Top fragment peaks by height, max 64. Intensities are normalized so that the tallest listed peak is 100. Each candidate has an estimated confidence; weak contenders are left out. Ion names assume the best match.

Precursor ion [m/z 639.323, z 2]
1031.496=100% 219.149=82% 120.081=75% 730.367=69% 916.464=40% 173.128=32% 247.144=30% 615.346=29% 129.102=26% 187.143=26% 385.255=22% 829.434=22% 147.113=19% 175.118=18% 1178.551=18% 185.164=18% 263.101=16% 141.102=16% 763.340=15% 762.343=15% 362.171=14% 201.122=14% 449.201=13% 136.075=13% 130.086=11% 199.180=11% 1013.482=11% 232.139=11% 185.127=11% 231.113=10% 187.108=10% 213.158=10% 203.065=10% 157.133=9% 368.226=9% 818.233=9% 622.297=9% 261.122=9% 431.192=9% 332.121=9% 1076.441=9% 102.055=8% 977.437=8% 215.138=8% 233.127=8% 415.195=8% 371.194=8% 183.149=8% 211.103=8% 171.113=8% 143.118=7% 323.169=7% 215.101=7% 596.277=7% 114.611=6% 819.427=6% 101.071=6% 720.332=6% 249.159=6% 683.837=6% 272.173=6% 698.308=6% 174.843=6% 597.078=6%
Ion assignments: y(1) (175.12) | y(3) (385.26) | y(5) (615.35) | y(6) (730.37) | y(7) (829.43) | y(8) (916.46) | y(9) (1031.50) | y(10) (1178.55) | b(2) (247.14) | b(3) (362.17) | b(4) (449.20) | y(3)-NH3 (368.23) | y(9)-H2O (1013.48) | b(4)-H2O (431.19) | a(2) (219.15) | internal-SV (187.11) | internal-DS (203.07) | internal-VD (215.10) | internal-FD (263.10) | E immonium (102.06) | F immonium (120.08)
Interpretation: VFDSVDTEPLR (prob. 99%)
Mods: none
Chemical formula: C56H88N14O20
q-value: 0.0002
Measured neutral mass: 1276.631 Da
Order not fixed by the main ion series: T7-E8, P9-L10

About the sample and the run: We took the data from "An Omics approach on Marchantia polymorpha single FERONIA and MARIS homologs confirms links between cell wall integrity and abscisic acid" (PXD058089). The sample was taken from Marchantia polymorpha. Experimental condition: run type: fraction series; material: thallus with rhizoids; pooled conditions: Tak-1, Tak-2, Mpfer-1, Mpmri-1; extract: strong cation exchange fractionation; fraction: SCX fraction 6. Digest: trypsin. The peptide ions were fragmented by HCD; the mass spectrometer was Q Exactive Plus.